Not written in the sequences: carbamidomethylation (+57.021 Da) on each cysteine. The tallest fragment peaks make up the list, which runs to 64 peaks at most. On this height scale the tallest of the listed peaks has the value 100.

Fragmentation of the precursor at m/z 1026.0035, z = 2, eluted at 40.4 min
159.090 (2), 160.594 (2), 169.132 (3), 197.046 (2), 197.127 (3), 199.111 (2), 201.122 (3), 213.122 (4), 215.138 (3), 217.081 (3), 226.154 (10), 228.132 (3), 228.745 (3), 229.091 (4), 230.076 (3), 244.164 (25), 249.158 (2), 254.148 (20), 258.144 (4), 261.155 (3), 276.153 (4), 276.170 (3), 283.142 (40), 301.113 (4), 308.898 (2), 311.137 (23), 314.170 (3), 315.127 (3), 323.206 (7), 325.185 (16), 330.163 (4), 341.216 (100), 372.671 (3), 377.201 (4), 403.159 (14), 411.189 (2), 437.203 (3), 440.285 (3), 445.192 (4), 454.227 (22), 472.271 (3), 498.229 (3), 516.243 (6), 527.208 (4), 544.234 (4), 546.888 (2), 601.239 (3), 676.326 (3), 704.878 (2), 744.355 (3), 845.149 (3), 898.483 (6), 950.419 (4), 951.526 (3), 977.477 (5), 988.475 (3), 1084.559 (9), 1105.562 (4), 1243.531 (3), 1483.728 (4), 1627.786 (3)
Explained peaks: y2 at 244.164, y3 at 341.216, y4 at 440.285, y8 at 898.483, y9 at 1084.559, y14 at 1627.786, b2 at 311.137, y2-H2O at 226.154, y3-H2O at 323.206, b8-NH3 at 950.419, a2 at 283.142, int(VP-CO) at 169.132, int(VP) at 197.127, int(LS) at 201.122, int(LT) at 215.138, int(SE) at 217.081, int(NN) at 229.091, int(LSE) at 330.163, int(TDEV) at 445.192, int(WLTD) at 516.243, imm W at 159.090
What it could be:
1) FYLSENNVWLTDEVPPK	90%
Mods: none
Molecular formula: C96H139N21O29
Theoretical neutral mass: 2050.0048 Da
Precursor error: -6.0 ppm
Matched intensity: 60%
Protein: Probable RNA 2'-phosphotransferase (kptA, A5FLZ4)
Residues: 160-176
Taxon: Flavobacterium johnsoniae

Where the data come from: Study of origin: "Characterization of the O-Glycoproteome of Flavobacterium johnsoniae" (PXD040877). The sample was prepared from Flavobacterium johnsoniae UW101. Recorded for this sample: strain: UW101; material: soluble fraction; extract: SDS-PAGE gel bands, trypsin digest. The peptides come from proteins digested with trypsin. Spectra were acquired on Orbitrap Fusion Lumos.